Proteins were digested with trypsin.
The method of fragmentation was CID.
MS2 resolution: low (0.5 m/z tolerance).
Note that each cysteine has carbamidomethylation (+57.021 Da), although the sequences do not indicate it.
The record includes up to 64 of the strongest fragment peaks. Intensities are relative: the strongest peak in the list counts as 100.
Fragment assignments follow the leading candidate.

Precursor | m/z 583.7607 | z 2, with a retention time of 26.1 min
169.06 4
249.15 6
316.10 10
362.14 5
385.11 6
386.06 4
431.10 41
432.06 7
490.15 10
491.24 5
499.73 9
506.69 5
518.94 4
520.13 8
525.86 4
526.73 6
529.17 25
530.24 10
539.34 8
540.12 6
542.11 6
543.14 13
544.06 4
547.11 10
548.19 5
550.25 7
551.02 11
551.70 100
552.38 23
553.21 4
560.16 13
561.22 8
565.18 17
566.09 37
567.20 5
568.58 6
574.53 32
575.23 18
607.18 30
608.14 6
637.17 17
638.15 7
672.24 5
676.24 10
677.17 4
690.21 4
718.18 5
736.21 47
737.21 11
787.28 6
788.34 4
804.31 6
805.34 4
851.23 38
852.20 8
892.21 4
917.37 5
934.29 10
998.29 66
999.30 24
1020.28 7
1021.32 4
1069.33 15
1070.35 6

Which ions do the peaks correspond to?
{"y_8": 998.29, "y_6": 736.21, "b_4": 431.10, "y_7": 851.23, "p-H2O++": 574.53, "y_5": 607.18, "y_8 M+1": 999.30, "y_9": 1069.33, "b_5": 560.16, "y_6 M+1": 737.21, "b_3": 316.10, "y_8++": 499.73, "y_7 M+1": 852.20, "b_9": 1020.28, "y_4": 550.25, "b_4 M+1": 432.06, "y_3-H2O": 385.11, "y_9 M+1": 1070.35, "y_5 M+1": 608.14, "b_5-H2O": 542.11, "y_6-H2O": 718.18, "b_2": 169.06, "b_9 M+1": 1021.32, "b_8": 892.21}

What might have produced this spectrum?
* PAFDEGM(+15.99)QQK (99%)

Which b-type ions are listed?
b2, b3, b4, b5, b8 and b9.

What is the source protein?
Dipeptidyl carboxypeptidase (dcp, P24171), residues 30 to 39.

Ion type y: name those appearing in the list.
y4, y5, y6, y7, y8 and y9.